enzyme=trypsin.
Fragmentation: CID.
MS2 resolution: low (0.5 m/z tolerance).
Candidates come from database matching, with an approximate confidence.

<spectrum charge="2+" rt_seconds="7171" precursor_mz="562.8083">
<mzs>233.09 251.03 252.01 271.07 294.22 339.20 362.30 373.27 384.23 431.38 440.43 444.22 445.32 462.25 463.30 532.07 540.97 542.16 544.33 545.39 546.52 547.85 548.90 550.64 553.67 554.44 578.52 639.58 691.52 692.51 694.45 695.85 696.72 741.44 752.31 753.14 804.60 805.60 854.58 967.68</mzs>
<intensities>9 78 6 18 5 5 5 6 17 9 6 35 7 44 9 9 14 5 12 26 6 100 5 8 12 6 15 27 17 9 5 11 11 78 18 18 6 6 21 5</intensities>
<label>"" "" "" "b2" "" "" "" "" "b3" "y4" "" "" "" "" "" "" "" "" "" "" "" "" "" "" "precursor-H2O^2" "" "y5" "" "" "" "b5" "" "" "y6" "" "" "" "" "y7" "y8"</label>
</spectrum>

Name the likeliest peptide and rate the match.
- [Carbamyl]-NLIYFGNLK, 85%

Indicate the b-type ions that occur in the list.
b2, b3 and b5.